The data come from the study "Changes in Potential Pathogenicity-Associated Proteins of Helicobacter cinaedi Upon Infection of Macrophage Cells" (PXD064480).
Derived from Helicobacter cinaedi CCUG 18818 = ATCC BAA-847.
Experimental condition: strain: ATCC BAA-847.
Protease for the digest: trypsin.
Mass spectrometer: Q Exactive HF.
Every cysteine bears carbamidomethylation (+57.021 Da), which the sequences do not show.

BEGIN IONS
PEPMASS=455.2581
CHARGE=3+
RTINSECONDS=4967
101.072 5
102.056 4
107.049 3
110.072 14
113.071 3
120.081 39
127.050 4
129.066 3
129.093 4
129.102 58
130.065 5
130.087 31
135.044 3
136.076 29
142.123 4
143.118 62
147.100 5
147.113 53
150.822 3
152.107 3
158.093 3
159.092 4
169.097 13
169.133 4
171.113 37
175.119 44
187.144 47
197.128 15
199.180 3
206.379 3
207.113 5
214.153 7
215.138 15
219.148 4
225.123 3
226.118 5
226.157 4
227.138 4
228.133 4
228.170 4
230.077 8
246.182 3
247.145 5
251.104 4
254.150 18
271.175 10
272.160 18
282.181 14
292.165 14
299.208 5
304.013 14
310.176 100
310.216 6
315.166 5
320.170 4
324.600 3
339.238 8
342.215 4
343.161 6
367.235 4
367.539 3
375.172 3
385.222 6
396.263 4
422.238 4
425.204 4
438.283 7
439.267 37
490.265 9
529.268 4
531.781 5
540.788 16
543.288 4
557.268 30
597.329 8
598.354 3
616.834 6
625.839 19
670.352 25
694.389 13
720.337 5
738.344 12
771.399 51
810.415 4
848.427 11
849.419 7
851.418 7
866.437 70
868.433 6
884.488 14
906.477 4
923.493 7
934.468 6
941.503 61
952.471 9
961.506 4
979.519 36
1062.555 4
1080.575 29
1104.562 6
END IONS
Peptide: LGLTLGDRLDYK (prob. 99%)
Modifications: none; Precursor mass error: +1.3 ppm; From protein: Fungal lipase-like domain-containing protein (HCBAA847_1570, A0AAI8MNJ7); Protein positions: 415-426; Species: Helicobacter cinaedi; Observed mass: 1362.752 Da
Annotated peaks: 129.102 (y1-H2O), 130.087 (y1-NH3), 136.076 (immonium Y), 143.118 (a2), 147.113 (y1), 171.113 (b2), 187.144 (internal-LT-CO), 197.128 (internal-LT-H2O), 215.138 (internal-LT), 254.150 (internal-GLT-H2O), 272.160 (internal-GLT), 292.165 (y2-H2O), 310.176 (y2), 367.235 (b4-H2O), 385.222 (internal-DRL), 425.204 (y3), 490.265 (y8^2), 531.781 (y9-H2O^2), 540.788 (y9^2), 597.329 (y10^2), 616.834 (y11-H2O^2), 625.839 (y11^2), 694.389 (y5), 848.427 (y7-H2O), 849.419 (y7-NH3), 866.437 (y7), 961.506 (y8-H2O), 979.519 (y8), 1062.555 (y9-H2O), 1080.575 (y9)